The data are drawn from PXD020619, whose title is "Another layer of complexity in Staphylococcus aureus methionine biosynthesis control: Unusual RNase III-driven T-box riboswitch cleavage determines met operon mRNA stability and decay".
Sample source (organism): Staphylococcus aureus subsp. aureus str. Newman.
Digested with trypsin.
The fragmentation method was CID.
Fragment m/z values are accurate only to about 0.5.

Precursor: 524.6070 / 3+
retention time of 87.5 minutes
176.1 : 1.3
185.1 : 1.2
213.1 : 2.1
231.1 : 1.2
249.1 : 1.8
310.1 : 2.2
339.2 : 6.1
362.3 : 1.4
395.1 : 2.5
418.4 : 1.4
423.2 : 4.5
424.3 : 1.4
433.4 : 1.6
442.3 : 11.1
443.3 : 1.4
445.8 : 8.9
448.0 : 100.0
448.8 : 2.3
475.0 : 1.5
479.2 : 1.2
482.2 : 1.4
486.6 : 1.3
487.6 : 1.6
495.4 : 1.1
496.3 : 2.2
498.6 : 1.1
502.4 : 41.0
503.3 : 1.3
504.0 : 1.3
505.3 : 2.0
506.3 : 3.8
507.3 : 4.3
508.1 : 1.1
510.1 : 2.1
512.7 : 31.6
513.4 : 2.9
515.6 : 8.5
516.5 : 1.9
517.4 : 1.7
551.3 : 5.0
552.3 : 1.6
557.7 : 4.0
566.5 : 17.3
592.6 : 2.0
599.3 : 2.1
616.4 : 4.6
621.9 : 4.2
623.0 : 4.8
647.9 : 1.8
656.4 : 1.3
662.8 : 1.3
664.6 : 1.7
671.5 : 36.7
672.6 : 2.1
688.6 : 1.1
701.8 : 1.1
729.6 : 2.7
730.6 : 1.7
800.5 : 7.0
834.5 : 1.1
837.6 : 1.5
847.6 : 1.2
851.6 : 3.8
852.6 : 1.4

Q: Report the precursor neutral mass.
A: Taking the proton mass 1.00728 off the m/z and then multiplying by 3 gives 1570.799 Da.

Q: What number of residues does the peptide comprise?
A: Residue count: 13.

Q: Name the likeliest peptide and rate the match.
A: ETPLQLDHYLSQK 0.99

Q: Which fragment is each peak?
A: 213.1 (b2-H2O), 310.1 (b3-H2O), 423.2 (b4-H2O), 424.3 (b4-H2O+i), 442.3 (y11-H2O^3 or y11-NH3^3), 445.8 (y7^2), 448.0 (y11^3), 502.4 (y8^2), 551.3 (b5-H2O), 552.3 (b5-H2O+i), 566.5 (y9^2), 623.0 (y10^2), 671.5 (y11^2)

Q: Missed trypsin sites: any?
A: No site was missed.

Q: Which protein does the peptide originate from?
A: L-threonine dehydratase biosynthetic IlvA (ilvA, Q99SJ1), residues 25 to 37.

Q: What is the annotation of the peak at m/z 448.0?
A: The signal at m/z 448.0 is annotated y11^3: the last 11 residues (PLQLDHYLSQK), charge 3+.

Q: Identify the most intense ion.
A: The peak at m/z 448.0 is y11^3: the last 11 residues (PLQLDHYLSQK), charge 3+.